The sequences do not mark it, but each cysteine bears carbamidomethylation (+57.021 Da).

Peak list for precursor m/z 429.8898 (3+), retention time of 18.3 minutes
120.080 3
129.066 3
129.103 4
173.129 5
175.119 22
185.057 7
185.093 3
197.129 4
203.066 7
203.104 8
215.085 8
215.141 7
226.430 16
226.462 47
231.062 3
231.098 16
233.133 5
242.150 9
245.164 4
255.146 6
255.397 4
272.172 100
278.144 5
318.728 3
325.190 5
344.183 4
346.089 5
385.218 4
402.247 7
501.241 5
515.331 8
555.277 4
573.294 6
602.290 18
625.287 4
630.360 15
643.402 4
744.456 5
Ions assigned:
- y_1 +R, 175.119
- y_2 +P, 272.172
- y_4 +ND, 501.241
- y_5 +T, 602.290
- b_2 +TE, 231.098
- b_3 +L, 344.183
- b_5 +QT, 573.294
- y_2-17, 255.146
- b_5-18, 555.277
- a_2, 203.104
- int. TI-18, 197.129
- int. TI, 215.141
- int. LQ, 242.150
Match: TELQTITNDPR
Reliability: almost certain
Other possibilities: nothing close
Monoisotopic mass: 1286.6466 Da
Error: +0.7 ppm
Source protein: Collagen alpha-3(VI) chain (COL6A3, P12111)
Protein positions: 1581-1591
Protein's organism: Homo sapiens
Neutral mass: 1286.648 Da
Residues the ladder does not order: T1-E2, Q4-T5, N8-D9

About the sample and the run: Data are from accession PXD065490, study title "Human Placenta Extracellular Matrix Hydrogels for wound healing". Sample origin: Homo sapiens. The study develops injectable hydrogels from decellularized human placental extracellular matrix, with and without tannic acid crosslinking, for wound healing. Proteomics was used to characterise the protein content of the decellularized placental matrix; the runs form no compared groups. Sample conditions: material: decellularized placental extracellular matrix. The peptides come from proteins digested with trypsin. MS/MS acquired on Orbitrap Exploris 480.